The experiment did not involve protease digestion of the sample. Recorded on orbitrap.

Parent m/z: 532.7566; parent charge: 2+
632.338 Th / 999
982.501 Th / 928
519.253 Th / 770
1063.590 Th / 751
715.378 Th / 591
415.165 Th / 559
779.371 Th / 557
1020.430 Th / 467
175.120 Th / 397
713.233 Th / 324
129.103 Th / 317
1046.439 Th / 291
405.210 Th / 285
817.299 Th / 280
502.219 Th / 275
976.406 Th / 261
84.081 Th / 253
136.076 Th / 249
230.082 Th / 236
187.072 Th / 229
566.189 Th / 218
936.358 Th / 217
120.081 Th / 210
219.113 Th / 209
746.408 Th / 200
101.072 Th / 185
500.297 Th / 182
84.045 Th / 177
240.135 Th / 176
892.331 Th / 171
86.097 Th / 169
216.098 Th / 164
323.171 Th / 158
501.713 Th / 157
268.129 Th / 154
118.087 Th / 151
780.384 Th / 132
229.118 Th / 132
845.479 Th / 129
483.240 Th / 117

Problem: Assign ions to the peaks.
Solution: 175.120 = y1, 405.210 = y3, 519.253 = y4, 632.338 = y5, 779.371 = y6, 187.072 = b2, 715.378 = y6-CH4SO, 268.129 = b3-H2O, 415.165 = b4-H2O, 84.045 = E-H2O immonium, 86.097 = L/I immonium

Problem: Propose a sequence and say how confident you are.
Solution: EGVM(ox)LNTER
Reliability: 0.99

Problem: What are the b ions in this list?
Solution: b2.

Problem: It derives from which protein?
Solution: 116 kDa U5 small nuclear ribonucleoprotein component (EFTUD2, Q15029), residues 233 to 241.